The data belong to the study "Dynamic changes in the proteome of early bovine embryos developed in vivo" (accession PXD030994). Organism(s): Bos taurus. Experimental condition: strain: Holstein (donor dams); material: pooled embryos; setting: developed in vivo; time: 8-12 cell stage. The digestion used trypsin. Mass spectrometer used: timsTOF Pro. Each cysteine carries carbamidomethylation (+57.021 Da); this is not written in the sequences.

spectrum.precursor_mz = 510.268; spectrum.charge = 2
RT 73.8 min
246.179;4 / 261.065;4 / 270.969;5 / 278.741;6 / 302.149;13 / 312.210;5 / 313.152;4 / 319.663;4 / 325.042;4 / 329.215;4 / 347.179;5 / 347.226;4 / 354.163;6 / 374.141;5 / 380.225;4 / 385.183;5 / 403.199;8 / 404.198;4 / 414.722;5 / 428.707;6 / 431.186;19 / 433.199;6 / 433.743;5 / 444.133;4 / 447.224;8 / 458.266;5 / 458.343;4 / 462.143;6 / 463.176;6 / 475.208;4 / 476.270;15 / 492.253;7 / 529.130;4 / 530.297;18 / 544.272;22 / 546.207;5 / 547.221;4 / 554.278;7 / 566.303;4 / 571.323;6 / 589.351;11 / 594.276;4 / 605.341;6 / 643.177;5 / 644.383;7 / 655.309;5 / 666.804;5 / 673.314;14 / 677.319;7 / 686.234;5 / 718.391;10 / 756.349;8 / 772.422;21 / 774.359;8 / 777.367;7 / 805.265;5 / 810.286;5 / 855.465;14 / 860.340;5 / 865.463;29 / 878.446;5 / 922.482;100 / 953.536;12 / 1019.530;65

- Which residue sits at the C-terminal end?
  Lysine [K].

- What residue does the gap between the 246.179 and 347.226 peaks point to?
  With a residue mass of 101.048, threonine (T) matches the gap of 101.047.

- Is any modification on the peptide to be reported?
  None to report.

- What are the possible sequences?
  PGFEIETVK
Reliability: 99%

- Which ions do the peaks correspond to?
  y2	246.179
y3	347.226
y4	476.270
y5	589.351
y6	718.391
y7	865.463
y8	922.482
b3	302.149
b4	431.186
b5	544.272
b6	673.314
b7	774.359
y3-H2O	329.215
b6-H2O	655.309
b7-H2O	756.349
p	1019.530